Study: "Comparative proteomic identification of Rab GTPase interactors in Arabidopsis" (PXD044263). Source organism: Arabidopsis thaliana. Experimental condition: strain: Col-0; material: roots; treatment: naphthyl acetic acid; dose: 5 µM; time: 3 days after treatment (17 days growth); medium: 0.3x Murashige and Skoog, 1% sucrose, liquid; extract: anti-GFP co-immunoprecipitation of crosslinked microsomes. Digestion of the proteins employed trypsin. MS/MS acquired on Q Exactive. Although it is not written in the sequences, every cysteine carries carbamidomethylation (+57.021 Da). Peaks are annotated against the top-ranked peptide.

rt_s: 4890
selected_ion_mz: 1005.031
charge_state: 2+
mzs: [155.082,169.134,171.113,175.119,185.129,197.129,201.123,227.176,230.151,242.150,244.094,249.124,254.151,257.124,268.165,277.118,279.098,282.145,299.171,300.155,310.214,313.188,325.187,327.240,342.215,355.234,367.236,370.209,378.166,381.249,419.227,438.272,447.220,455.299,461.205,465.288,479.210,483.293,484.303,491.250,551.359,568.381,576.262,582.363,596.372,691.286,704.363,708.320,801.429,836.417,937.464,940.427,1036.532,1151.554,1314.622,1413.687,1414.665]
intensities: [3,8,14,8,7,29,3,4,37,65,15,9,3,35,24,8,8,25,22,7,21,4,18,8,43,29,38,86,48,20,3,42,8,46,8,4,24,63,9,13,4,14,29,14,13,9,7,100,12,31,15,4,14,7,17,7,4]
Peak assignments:
- 708.320: y(6)
- 836.417: y(7) +K
- 937.464: y(8) +T
- 1036.532: y(9) +V
- 1151.554: y(10) +D
- 1314.622: y(11) +Y
- 1413.687: y(12) +V
- 242.150: b(3) +GAL
- 299.171: b(4) +G
- 370.209: b(5) +A
- 483.293: b(6) +L
- 596.372: b(7) +L
- 244.094: y(2)-H2O
- 342.215: a(5)
- 455.299: a(6)
- 568.381: a(7)
- 282.145: int(PTT-H2O)
- 300.155: int(PTT)
- 313.188: int(ALGA)
- 355.234: int(LGAL)
- 378.166: int(VYD)
- 447.220: int(PTTF)
- 479.210: int(YDVT)
- 491.250: int(LVYD)
Peptide matches:
1. GALGALLVYDVTKPTTFEN (99%)
Modified residues: none | Monoisotopic mass: 2008.0517 Da | Explained intensity: 61% | Cleavages seen: 11 of 18 | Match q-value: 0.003 | Order not fixed by the main ion series: G1-L3, P14-N19